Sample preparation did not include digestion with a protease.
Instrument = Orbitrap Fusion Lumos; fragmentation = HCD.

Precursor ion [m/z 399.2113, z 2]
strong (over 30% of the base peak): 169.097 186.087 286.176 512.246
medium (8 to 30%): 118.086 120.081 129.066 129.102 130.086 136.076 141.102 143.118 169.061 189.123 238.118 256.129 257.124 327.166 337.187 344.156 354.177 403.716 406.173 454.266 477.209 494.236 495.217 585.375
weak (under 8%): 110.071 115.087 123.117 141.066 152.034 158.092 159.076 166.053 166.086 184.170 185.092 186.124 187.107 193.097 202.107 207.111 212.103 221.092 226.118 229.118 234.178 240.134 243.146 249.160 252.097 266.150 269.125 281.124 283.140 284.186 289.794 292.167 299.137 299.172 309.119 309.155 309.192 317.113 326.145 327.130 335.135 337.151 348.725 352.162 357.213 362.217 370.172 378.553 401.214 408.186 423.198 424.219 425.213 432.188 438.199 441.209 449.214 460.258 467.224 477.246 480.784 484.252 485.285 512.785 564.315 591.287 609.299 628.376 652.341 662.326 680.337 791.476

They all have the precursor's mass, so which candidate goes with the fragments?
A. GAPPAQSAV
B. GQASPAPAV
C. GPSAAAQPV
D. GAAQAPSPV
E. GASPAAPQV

B = GQASPAPAV.

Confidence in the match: very high, 99%
Annotated peaks:
- 118.09: y1
- 141.07: AS-H2O internal
- 141.10: PA-CO internal
- 158.09: a2
- 159.08: AS internal
- 169.06: b2-NH3
- 169.10: PA internal
- 185.09: SP internal
- 186.09: b2
- 189.12: y2
- 238.12: ASP-H2O internal
- 240.13: APA internal
- 256.13: ASP internal
- 257.12: b3
- 266.15: PAP internal
- 286.18: y3
- 326.15: b4-H2O
- 327.13: b4-NH3
- 327.17: ASPA internal
- 337.19: PAPA internal
- 344.16: b4
- 357.21: y4
- 423.20: b5-H2O
- 441.21: b5
- 454.27: y5
- 484.25: a6
- 494.24: b6-H2O
- 495.22: b6-NH3
- 512.25: b6
- 591.29: b7-H2O
- 609.30: b7
- 652.34: a8
- 662.33: b8-H2O
- 680.34: b8